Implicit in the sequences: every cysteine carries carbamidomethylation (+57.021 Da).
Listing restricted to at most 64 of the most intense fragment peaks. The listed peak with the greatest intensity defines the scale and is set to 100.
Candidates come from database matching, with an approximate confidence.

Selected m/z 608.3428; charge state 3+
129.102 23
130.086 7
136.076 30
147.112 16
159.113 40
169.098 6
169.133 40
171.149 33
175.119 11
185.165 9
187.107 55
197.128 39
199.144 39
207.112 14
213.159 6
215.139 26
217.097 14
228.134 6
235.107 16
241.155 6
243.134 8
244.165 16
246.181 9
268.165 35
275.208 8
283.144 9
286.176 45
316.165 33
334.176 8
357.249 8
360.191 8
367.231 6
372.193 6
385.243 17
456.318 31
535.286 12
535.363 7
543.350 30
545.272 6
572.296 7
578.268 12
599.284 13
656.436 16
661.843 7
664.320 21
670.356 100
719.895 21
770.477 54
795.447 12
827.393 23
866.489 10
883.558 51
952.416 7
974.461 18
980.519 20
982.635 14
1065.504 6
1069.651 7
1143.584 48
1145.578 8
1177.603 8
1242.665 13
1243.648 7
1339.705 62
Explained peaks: 147.11 [y1]; 275.21 [y2]; 535.36 [y4]; 795.45 [y6]; 866.49 [y7]; 980.52 [y8]; 1143.58 [y9]; 572.30 [y9^2]; 1242.67 [y10]; 1339.71 [y11]; 670.36 [y11^2]; 719.90 [y12^2]; 187.11 [b2]; 286.18 [b3]; 385.24 [b4]; 129.10 [y1-H2O]; 130.09 [y1-NH3]; 661.84 [y11-NH3^2]; 169.10 [b2-H2O]; 268.17 [b3-H2O]; 367.23 [b4-H2O]; 159.11 [a2]; 357.25 [a4]; 169.13 [int. VP-CO]; 171.15 [int. VV-CO]; 197.13 [int. VP]; 199.14 [int. VV]; 360.19 [int. PVY]; 545.27 [int. PVYNA]; 136.08 [Y immonium]
Rank 1: VSVVVPVYNAMEFLKK (0.99)
Error: +0.2 ppm
Explained intensity: 59%
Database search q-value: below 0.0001
Observed mass: 1822.007 Da
Order not fixed by the main ion series: V1-S2, M11-E12, F13-L14

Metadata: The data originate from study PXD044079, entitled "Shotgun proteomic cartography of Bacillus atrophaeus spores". Sample species: Bacillus atrophaeus ATCC 9372. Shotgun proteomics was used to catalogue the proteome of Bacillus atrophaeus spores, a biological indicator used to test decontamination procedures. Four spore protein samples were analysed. Digestion protease: trypsin. Instrument for these spectra: Q Exactive HF.